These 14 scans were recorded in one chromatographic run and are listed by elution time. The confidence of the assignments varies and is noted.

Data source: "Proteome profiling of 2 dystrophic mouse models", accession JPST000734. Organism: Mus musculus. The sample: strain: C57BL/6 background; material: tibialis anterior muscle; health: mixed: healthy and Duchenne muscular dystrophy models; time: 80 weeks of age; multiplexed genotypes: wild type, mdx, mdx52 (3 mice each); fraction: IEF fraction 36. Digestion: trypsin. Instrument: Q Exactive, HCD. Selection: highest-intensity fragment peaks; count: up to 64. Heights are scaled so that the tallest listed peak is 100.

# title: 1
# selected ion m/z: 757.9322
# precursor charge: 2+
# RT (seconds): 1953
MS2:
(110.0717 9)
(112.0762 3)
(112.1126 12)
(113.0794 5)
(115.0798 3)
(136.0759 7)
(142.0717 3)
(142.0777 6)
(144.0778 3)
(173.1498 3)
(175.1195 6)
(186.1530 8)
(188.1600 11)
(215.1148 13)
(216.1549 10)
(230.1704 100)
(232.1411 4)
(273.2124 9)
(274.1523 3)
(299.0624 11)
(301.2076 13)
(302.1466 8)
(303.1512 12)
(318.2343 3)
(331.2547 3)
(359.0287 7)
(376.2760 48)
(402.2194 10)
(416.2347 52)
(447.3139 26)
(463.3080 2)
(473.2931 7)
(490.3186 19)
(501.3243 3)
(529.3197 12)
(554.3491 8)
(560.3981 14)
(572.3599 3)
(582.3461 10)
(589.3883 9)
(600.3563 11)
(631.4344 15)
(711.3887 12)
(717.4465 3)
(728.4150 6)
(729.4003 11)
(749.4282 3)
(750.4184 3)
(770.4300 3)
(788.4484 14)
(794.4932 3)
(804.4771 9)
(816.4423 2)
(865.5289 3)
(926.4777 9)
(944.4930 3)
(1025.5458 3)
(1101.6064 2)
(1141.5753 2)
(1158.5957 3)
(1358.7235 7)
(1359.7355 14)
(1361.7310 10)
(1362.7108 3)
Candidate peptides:
#1 (+229.16)-ADIAE(-18.01)SQVNK(+229.16) | fairly confident, 85%
Ion assignments: 230.1704 (cleaved tag) | 273.2124 (a1) | 301.2076 (b1) | 376.2760 (y1) | 416.2347 (b2) | 473.2931 (y2-NH3) | 490.3186 (y2) | 501.3243 (a3) | 529.3197 (b3) | 572.3599 (y3-NH3) | 582.3461 (b4-H2O) | 589.3883 (y3) | 600.3563 (b4) | 711.3887 (b5) | 717.4465 (y4) | 804.4771 (y5) | 926.4777 (b7) | 1025.5458 (b8)

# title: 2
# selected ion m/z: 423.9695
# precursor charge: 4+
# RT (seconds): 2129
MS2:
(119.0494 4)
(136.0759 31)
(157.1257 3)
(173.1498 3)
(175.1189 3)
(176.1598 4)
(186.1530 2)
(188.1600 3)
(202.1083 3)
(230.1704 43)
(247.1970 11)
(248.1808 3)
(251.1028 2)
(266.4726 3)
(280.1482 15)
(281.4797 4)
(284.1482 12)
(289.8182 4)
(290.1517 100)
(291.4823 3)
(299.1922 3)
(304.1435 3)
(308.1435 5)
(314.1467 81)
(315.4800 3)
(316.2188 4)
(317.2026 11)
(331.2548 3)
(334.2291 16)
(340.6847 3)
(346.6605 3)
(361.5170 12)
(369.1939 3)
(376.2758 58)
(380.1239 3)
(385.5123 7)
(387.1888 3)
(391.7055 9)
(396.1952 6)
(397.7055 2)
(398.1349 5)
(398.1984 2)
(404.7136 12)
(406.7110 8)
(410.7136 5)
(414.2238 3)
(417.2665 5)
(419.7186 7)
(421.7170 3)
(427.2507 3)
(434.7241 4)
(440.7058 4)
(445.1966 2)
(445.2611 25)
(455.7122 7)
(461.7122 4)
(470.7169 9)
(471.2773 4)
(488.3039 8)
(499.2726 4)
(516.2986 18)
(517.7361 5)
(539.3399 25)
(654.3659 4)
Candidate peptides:
#1 (+229.16)-SQAIASDVDYK(+229.16) + a calcium ion in place of two protons (+37.947 Da) (site open) | fairly confident, 90%
Ion assignments: 136.0759 (Imm-Y) | 230.1704 (cleaved tag) | 317.2026 (b1) | 376.2758 (y1) | 417.2665 (a2) | 427.2507 (b2-H2O) | 445.1966 (y5-NH3++) | 445.2611 (b2) | 488.3039 (a3) | 499.2726 (b3-NH3) | 516.2986 (b3) | 539.3399 (y2) | 654.3659 (y3)

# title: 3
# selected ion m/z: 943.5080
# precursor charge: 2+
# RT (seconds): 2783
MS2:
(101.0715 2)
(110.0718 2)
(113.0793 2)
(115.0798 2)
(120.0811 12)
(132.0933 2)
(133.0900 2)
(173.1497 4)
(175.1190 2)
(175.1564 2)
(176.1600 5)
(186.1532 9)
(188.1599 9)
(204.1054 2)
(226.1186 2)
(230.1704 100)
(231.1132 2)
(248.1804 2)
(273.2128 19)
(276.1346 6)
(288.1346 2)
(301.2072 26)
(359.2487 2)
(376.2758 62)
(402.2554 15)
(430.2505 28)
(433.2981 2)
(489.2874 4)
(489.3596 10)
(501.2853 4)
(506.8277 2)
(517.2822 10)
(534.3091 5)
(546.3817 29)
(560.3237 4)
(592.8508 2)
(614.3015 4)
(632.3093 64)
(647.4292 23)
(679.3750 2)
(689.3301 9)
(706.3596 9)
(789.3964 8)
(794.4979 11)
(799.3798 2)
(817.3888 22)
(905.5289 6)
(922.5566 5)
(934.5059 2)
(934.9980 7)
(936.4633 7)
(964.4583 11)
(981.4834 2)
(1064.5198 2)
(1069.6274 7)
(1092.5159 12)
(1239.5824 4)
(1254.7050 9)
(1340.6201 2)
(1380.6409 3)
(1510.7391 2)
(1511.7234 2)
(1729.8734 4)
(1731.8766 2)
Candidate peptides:
#1 (+229.16)-AESDGQFQFTGIK(+229.16) | confident, 99%
Ion assignments: 101.0715 (Imm-Q) | 120.0811 (Imm-F) | 230.1704 (cleaved tag) | 273.2128 (a1) | 276.1346 (internal QF) | 301.2072 (b1) | 359.2487 (y1-NH3) | 376.2758 (y1) | 402.2554 (a2) | 430.2505 (b2) | 489.2874 (a3) | 489.3596 (y2) | 517.2822 (b3) | 546.3817 (y3) | 614.3015 (b4-H2O) | 632.3093 (b4) | 647.4292 (y4) | 689.3301 (b5) | 789.3964 (a6) | 794.4979 (y5) | 799.3798 (b6-H2O) | 817.3888 (b6) | 905.5289 (y6-NH3) | 922.5566 (y6) | 934.5059 (parent-H2O++) | 934.9980 (parent-NH3++) | 936.4633 (a7) | 964.4583 (b7) | 1064.5198 (a8) | 1069.6274 (y7) | 1092.5159 (b8) | 1239.5824 (b9) | 1254.7050 (y9) | 1510.7391 (b12)

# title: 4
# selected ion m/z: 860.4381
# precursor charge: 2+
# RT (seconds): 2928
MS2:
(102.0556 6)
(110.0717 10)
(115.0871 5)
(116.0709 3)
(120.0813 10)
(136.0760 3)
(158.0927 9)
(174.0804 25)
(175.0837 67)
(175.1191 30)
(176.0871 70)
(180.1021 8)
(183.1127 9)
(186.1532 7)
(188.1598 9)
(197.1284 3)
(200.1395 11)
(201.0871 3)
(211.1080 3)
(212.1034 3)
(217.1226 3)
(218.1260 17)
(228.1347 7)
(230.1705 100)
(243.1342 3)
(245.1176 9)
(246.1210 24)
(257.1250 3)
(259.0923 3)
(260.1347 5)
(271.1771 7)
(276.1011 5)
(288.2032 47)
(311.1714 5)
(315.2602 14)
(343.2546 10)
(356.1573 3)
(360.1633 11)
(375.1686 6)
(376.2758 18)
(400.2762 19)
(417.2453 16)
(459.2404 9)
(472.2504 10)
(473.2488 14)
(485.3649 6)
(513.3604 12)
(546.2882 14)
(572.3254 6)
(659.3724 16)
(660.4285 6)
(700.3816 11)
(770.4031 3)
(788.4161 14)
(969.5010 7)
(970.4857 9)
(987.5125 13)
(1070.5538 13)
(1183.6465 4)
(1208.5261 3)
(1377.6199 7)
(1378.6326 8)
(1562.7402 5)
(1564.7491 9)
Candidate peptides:
#1 (+229.16)-IGIFSENEEVTD(-18.01)R | leaning, 80%
#2 (+229.16)-IGIFSENEEVT(-18.01)DR | doubtful, 10%
The fragments leave the site open.
Ion assignments (best match): 102.0556 (Imm-E) | 120.0813 (Imm-F) | 158.0927 (y1-NH3) | 175.1191 (y1) | 230.1705 (cleaved tag) | 315.2602 (a1) | 343.2546 (b1) | 356.1573 (y3-NH3) | 400.2762 (b2) | 472.2504 (y4) | 485.3649 (a3) | 513.3604 (b3) | 660.4285 (b4) | 1377.6199 (y12) | 1378.6326 (y12 isotope)

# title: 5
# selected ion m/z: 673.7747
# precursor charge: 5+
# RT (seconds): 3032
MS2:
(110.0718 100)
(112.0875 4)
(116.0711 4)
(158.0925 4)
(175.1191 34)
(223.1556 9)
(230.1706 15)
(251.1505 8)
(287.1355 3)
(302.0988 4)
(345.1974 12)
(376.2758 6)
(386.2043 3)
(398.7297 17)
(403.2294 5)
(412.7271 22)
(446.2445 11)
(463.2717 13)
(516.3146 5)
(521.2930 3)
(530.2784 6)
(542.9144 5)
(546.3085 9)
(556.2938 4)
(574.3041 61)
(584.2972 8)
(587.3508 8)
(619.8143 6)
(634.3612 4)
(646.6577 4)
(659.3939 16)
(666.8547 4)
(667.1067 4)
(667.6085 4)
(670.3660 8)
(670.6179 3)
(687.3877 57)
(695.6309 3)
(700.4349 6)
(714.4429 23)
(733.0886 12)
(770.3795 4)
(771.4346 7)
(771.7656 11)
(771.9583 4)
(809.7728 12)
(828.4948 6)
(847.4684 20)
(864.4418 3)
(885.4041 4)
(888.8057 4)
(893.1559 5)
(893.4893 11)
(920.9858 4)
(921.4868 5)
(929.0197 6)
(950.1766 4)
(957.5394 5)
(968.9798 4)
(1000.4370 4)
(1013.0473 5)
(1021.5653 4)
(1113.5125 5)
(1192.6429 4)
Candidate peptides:
#1 (+229.16)-DTQLHLDDALRGQEDLK(+229.16)EQLAIVER picked at isotope +1 | confident, 99%
Ion assignments: 110.0718 (Imm-H) | 112.0875 (Imm-R-NH3) | 158.0925 (y1-NH3) | 175.1191 (y1) | 223.1556 (internal LH-CO) | 230.1706 (cleaved tag) | 251.1505 (internal LH) | 287.1355 (y2-NH3) | 302.0988 (internal DDA) | 345.1974 (b1) | 386.2043 (y3-NH3) | 403.2294 (y3) | 412.7271 (b5++) | 446.2445 (b2) | 516.3146 (y4) | 546.3085 (a3) | 556.2938 (b3-H2O) | 574.3041 (b3) | 584.2972 (b8++) | 587.3508 (y5) | 619.8143 (b9++) | 659.3939 (a4) | 670.3660 (b4-NH3) | 687.3877 (b4) | 700.4349 (y6) | 714.4429 (y10++) | 733.0886 (y17+++) | 771.4346 (y18+++) | 771.7656 (y18+++ isotope) | 771.9583 (y11++) | 809.7728 (y19+++) | 828.4948 (y7) | 847.4684 (y20+++) | 888.8057 (b19+++) | 893.1559 (y21+++) | 893.4893 (y21+++ isotope) | 929.0197 (y14++) | 950.1766 (b21+++) | 957.5394 (y8) | 968.9798 (b15++)

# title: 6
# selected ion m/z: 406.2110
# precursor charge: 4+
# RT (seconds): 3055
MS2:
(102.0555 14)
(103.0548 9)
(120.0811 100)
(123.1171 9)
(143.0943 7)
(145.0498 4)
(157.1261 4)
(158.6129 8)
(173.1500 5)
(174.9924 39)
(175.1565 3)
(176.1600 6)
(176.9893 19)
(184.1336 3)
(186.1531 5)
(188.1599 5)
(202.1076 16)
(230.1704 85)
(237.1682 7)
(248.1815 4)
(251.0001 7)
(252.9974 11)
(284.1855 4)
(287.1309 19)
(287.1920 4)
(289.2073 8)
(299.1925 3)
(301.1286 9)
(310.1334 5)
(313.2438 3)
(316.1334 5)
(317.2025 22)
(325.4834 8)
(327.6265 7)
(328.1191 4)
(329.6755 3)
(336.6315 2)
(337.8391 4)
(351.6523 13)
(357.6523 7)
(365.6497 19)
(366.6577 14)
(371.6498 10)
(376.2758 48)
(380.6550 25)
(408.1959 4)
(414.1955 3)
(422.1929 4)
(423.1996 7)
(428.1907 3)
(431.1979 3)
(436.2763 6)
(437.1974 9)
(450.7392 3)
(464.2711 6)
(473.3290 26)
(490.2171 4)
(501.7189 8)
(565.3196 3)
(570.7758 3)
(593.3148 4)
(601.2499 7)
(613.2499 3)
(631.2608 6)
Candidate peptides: unassigned

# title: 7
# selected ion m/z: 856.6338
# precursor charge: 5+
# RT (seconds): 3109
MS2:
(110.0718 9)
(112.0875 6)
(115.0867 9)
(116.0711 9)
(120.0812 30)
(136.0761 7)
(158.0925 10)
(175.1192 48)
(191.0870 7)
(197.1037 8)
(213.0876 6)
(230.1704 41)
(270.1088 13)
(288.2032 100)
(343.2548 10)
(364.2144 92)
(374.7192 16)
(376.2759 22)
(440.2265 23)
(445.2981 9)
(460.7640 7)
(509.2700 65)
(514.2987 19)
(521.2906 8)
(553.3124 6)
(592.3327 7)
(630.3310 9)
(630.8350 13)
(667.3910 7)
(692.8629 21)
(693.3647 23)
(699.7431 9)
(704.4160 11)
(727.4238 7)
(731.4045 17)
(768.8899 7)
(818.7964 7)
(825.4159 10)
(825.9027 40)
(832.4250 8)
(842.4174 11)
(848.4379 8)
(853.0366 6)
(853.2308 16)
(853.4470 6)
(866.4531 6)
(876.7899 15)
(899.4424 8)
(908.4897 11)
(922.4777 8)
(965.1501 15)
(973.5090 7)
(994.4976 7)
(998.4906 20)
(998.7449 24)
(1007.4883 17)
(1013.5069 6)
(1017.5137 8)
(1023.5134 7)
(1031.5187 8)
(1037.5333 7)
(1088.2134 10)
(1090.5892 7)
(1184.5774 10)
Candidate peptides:
#1 (+229.16)-SGFARPGDLEFEDFSQVIN(+0.98)RVPSDSSLGTPDGRPELR picked at isotope +1 | tentative, 45%
#2 (+229.16)-SGFARPGDLEFEDFSQ(+0.98)VINRVPSDSSLGTPDGRPELR picked at isotope +1 | doubtful, 30%
#3 (+229.16)-SGFARPGDLEFEDFSQVINRVPSDSSLGTPDGRPELR picked at isotope +2 | doubtful, 15%
Deamidation and a 13C precursor both add about 1 Da.
Ion assignments (best match): 112.0875 (Imm-R-NH3) | 120.0812 (Imm-F) | 158.0925 (y1-NH3) | 175.1192 (y1) | 213.0876 (internal PD) | 230.1704 (cleaved tag) | 270.1088 (internal PGD) | 288.2032 (y2) | 364.2144 (y6++) | 374.7192 (b5++) | 440.2265 (internal GRPE) | 509.2700 (b8++) | 514.2987 (y4) | 521.2906 (b3) | 592.3327 (b4) | 630.3310 (b10++) | 630.8350 (b10++ isotope) | 692.8629 (y13++) | 693.3647 (y13++ isotope) | 727.4238 (y6) | 731.4045 (b5-NH3) | 825.4159 (y7-NH3) | 825.9027 (b13++) | 842.4174 (y16++) | 853.0366 (parent-NH3^5) | 853.2308 (parent-NH3^5 isotope) | 876.7899 (y24+++) | 899.4424 (b14++) | 922.4777 (y8-NH3) | 994.4976 (b25+++) | 1023.5134 (b26+++) | 1184.5774 (b31+++)

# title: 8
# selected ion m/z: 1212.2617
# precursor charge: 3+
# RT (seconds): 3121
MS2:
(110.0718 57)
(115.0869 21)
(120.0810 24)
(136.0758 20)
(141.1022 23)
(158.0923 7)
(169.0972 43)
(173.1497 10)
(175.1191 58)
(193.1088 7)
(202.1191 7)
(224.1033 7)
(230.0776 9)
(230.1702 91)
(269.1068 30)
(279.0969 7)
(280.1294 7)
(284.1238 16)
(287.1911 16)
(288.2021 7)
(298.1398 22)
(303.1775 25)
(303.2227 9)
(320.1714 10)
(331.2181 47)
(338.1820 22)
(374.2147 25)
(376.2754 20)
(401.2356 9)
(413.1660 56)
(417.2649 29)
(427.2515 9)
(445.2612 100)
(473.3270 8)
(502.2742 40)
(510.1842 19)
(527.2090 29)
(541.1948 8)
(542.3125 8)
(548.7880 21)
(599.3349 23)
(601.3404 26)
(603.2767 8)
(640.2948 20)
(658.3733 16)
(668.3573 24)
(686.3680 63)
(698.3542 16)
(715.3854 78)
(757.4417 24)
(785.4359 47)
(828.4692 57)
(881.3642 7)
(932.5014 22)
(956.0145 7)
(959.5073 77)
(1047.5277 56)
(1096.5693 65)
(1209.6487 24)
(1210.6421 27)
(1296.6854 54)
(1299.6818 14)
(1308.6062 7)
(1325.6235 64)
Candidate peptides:
#1 (+229.16)-TNPGSVFDYDPAEDN(+0.98)IQSRSLHMINVQAQR picked at isotope +2 | tentative, 60%
#2 (+229.16)-TNPGSVFDYDPAEDNIQ(+0.98)SRSLHMINVQAQR picked at isotope +2 | doubtful, 25%
#3 (+229.16)-TNPGSVFDYDPAEDNIQSRSLHMINVQAQR picked at isotope +3 | doubtful, 5%
Deamidation and a 13C precursor both add about 1 Da.
Ion assignments (best match): 110.0718 (Imm-H) | 120.0810 (Imm-F) | 136.0758 (Imm-Y) | 141.1022 (internal PA-CO) | 158.0923 (y1-NH3) | 169.0972 (internal PA) | 175.1191 (y1) | 230.1702 (cleaved tag) | 269.1068 (internal HM) | 279.0969 (internal DY) | 280.1294 (internal PAE-H2O) | 284.1238 (internal DPA) | 298.1398 (internal PAE) | 303.1775 (y2) | 303.2227 (a1) | 320.1714 (internal SLH-H2O) | 331.2181 (b1) | 338.1820 (internal SLH) | 374.2147 (y3) | 413.1660 (internal DPAE) | 417.2649 (a2) | 427.2515 (b2-H2O) | 445.2612 (b2) | 502.2742 (y4) | 541.1948 (internal FDYD) | 542.3125 (b3) | 548.7880 (y9++) | 599.3349 (b4) | 601.3404 (y5) | 603.2767 (internal PGSVFD) | 658.3733 (a5) | 668.3573 (b5-H2O) | 686.3680 (b5) | 698.3542 (y6-NH3) | 715.3854 (y6) | 757.4417 (a6) | 785.4359 (b6) | 828.4692 (y7) | 932.5014 (b7) | 959.5073 (y8) | 1047.5277 (b8) | 1096.5693 (y9) | 1209.6487 (y10) | 1210.6421 (y10 isotope) | 1296.6854 (y11) | 1308.6062 (b10-NH3) | 1325.6235 (b10)

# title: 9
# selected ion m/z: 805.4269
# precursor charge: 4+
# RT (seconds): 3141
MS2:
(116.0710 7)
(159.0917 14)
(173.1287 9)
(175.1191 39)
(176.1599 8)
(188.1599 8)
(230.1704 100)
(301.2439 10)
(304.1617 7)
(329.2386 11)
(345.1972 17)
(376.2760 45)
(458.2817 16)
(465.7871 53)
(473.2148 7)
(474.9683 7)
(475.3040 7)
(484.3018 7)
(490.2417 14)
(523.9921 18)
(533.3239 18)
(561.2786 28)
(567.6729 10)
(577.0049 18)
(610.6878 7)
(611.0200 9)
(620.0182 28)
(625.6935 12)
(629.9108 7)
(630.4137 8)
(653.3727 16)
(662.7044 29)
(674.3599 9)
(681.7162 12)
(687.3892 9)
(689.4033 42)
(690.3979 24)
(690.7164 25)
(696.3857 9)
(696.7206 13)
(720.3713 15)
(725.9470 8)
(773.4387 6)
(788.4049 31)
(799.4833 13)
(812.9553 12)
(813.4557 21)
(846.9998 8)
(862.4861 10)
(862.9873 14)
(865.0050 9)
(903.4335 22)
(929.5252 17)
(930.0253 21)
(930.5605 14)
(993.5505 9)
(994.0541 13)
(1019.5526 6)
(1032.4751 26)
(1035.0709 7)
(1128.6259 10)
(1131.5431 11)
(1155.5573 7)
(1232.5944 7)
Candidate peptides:
#1 (+229.16)-DK(+229.16)LDK(+229.16)YFMEQTVEDNLAWER picked at isotope +1 | confident, 98%
Ion assignments: 159.0917 (Imm-W) | 175.1191 (y1) | 230.1704 (cleaved tag) | 304.1617 (y2) | 345.1972 (b1) | 465.7871 (b4++) | 473.2148 (y3-NH3) | 484.3018 (b6+++) | 490.2417 (y3) | 533.3239 (b7+++) | 561.2786 (y4) | 577.0049 (b8+++) | 620.0182 (b9+++) | 662.7044 (b10+++) | 674.3599 (y5) | 696.3857 (b11+++) | 696.7206 (b11+++ isotope) | 725.9470 (b6++) | 788.4049 (y6) | 799.4833 (b7++) | 865.0050 (b8++) | 903.4335 (y7) | 929.5252 (b9++) | 930.0253 (b9++ isotope) | 930.5605 (b4) | 993.5505 (b10++) | 994.0541 (b10++ isotope) | 1032.4751 (y8) | 1035.0709 (b11-H2O++) | 1131.5431 (y9) | 1232.5944 (y10)

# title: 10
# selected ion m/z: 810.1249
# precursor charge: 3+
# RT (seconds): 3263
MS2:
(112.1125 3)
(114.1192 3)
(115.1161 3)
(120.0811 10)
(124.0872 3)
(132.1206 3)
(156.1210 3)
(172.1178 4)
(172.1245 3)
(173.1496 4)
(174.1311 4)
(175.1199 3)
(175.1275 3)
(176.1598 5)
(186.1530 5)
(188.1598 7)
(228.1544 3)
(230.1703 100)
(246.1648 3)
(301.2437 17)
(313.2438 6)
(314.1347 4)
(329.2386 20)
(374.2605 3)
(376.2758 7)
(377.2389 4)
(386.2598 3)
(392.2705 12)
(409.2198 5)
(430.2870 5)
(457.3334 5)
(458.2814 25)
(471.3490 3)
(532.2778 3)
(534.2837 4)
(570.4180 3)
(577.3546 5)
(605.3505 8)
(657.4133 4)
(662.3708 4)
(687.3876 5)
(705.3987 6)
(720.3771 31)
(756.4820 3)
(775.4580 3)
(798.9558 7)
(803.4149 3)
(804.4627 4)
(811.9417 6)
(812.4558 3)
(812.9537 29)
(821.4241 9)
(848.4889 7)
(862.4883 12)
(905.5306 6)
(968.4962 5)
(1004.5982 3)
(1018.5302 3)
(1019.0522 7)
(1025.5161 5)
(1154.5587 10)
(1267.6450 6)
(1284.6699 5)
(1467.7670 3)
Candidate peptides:
#1 (+229.16)-VEFDTFGELK(+229.16)VP(+15.99)TDK(+229.16) | leaning, 70%
Ion assignments: 120.0811 (Imm-F) | 230.1703 (cleaved tag) | 301.2437 (a1) | 329.2386 (b1) | 376.2758 (y1) | 430.2870 (a2) | 457.3334 (internal K(+229.16)V) | 458.2814 (b2) | 471.3490 (internal LK(+229.16)) | 570.4180 (internal LK(+229.16)V) | 577.3546 (a3) | 605.3505 (b3) | 657.4133 (internal GELK(+229.16)) | 687.3876 (y4-H2O) | 705.3987 (y4) | 720.3771 (b4) | 803.4149 (b5-H2O) | 804.4627 (y5) | 812.9537 (b10++) | 821.4241 (b5) | 862.4883 (b11++) | 968.4962 (b6) | 1018.5302 (b14-NH3++) | 1025.5161 (b7) | 1154.5587 (b8) | 1267.6450 (b9)

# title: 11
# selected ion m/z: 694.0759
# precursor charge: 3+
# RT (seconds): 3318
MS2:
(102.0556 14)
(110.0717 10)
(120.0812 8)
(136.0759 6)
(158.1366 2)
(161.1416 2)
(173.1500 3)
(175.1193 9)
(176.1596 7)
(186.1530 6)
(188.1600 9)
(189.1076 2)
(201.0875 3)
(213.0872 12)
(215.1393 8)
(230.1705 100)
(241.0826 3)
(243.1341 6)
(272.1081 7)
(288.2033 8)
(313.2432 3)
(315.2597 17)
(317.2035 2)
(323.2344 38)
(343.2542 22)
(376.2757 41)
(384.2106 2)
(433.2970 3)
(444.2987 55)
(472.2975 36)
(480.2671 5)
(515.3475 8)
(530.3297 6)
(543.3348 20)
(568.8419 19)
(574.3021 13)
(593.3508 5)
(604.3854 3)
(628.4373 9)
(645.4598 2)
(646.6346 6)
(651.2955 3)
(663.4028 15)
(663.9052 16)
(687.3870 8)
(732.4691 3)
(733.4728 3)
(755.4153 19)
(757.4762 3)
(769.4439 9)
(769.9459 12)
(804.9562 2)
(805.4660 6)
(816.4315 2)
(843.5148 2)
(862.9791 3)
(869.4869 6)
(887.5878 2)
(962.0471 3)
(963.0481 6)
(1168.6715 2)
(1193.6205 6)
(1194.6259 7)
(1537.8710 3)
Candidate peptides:
#1 (+229.16)-LEAPDID(-18.01)LDLELRK(+229.16) | tentative, 45%
#2 (+229.16)-LEAPDIDLD(-18.01)LELRK(+229.16) | tentative, 45%
The fragments leave the site open.
Ion assignments (best match): 102.0556 (Imm-E) | 201.0875 (internal EA) | 213.0872 (internal PD) | 215.1393 (internal LE-CO) | 230.1705 (cleaved tag) | 243.1341 (internal LE) | 315.2597 (a1) | 323.2344 (y3++) | 343.2542 (b1) | 376.2757 (y1) | 444.2987 (y5++) | 472.2975 (b2) | 543.3348 (b3) | 628.4373 (y3-NH3) | 645.4598 (y3) | 651.2955 (internal PDID(-18.01)LD) | 663.4028 (y9++) | 663.9052 (y9++ isotope) | 755.4153 (b5) | 757.4762 (y4-NH3) | 769.4439 (y11++) | 769.9459 (y11++ isotope) | 804.9562 (y12++) | 869.4869 (y13++) | 887.5878 (y5) | 1193.6205 (b9) | 1194.6259 (b9 isotope) | 1537.8710 (y11)

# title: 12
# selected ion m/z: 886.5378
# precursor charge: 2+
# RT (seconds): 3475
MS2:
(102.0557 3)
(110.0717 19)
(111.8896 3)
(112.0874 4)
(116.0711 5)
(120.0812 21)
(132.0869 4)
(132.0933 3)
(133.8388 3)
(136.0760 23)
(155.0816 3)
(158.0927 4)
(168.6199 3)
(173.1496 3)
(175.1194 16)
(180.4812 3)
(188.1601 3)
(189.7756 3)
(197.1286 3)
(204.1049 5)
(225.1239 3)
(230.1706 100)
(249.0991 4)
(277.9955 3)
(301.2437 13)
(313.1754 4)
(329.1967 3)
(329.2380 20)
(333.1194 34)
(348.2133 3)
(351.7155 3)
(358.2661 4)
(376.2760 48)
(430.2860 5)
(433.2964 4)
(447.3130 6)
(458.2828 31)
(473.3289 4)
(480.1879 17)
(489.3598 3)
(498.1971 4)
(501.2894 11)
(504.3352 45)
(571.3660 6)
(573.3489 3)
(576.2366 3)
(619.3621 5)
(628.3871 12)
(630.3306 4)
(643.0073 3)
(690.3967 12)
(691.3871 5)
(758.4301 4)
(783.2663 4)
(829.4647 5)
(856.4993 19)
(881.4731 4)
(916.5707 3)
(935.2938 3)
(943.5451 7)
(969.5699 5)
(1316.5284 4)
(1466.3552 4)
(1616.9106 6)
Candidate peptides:
#1 (+229.16)-VELGIDLLADGAK(+229.16) | leaning, 75%
Ion assignments: 102.0557 (Imm-E) | 230.1706 (cleaved tag) | 301.2437 (a1) | 329.2380 (b1) | 358.2661 (y1-H2O) | 376.2760 (y1) | 430.2860 (a2) | 447.3130 (y2) | 458.2828 (b2) | 504.3352 (y3) | 571.3660 (b3) | 619.3621 (y4) | 628.3871 (b4) | 690.3967 (y5) | 856.4993 (b6) | 916.5707 (y7)

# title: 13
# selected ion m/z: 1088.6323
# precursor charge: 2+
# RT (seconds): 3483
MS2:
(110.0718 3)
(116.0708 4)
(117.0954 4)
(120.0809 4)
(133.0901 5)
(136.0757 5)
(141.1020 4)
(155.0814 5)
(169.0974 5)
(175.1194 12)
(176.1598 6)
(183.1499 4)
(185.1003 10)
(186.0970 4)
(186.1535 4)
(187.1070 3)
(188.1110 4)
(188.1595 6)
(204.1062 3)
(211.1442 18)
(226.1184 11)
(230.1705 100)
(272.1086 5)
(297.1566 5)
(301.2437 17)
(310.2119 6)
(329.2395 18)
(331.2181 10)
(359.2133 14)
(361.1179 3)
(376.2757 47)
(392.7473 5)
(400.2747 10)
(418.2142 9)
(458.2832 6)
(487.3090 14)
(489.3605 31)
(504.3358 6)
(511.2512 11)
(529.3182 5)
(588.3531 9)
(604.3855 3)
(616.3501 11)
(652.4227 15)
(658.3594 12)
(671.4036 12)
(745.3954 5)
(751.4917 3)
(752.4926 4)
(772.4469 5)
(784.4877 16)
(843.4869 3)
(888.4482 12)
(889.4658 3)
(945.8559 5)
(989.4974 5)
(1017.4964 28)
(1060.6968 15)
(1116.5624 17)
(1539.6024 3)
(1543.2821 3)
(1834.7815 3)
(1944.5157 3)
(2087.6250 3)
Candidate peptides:
#1 (+229.16)-VASEEE(+14.02)EVPLVVYLK(+229.16) | fairly confident, 85%
Ion assignments: 136.0757 (Imm-Y) | 230.1705 (cleaved tag) | 301.2437 (a1) | 310.2119 (internal VPL) | 329.2395 (b1) | 376.2757 (y1) | 400.2747 (b2) | 487.3090 (b3) | 489.3605 (y2) | 588.3531 (a4) | 616.3501 (b4) | 652.4227 (y3) | 745.3954 (b5) | 751.4917 (y4) | 772.4469 (y11-NH3++) | 888.4482 (b6) | 989.4974 (a7) | 1017.4964 (b7) | 1060.6968 (y7) | 1116.5624 (b8)

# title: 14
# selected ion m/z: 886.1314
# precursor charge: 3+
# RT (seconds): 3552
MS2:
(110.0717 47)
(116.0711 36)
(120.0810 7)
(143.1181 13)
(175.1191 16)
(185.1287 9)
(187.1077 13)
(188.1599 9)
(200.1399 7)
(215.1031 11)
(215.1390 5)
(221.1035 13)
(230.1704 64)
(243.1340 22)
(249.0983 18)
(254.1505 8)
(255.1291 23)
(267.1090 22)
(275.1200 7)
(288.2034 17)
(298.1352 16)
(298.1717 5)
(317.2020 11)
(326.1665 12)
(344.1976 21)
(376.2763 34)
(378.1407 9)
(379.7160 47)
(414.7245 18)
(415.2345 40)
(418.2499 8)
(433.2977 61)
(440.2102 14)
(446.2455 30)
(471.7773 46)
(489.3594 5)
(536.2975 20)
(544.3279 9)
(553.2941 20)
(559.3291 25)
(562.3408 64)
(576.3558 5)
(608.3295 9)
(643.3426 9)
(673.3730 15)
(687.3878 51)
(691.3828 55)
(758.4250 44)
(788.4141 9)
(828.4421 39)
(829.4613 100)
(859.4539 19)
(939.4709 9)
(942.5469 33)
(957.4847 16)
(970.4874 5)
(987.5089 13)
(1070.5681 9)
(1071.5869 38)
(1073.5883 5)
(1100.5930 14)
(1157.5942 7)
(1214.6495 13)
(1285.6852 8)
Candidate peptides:
#1 (+229.16)-SELQAALEE(+14.02)AE(+14.02)ASLEHEEGK(+229.16) | fairly confident, 90%
Ion assignments: 110.0717 (Imm-H) | 185.1287 (internal AL) | 187.1077 (internal E(+14.02)A-CO) | 215.1031 (internal E(+14.02)A) | 215.1390 (internal EL-CO) | 230.1704 (cleaved tag) | 243.1340 (internal EL) | 249.0983 (internal EH-H2O) | 267.1090 (internal EH) | 317.2020 (b1) | 376.2763 (y1) | 414.7245 (y5++) | 418.2499 (a2) | 433.2977 (y2) | 446.2455 (b2) | 544.3279 (y3-H2O) | 559.3291 (b3) | 562.3408 (y3) | 673.3730 (y4-H2O) | 687.3878 (b4) | 691.3828 (y4) | 758.4250 (b5) | 828.4421 (y5) | 829.4613 (b6) | 939.4709 (y6-H2O) | 942.5469 (b7) | 957.4847 (y6) | 1070.5681 (y7) | 1071.5869 (b8) | 1157.5942 (y8) | 1214.6495 (b9) | 1285.6852 (b10)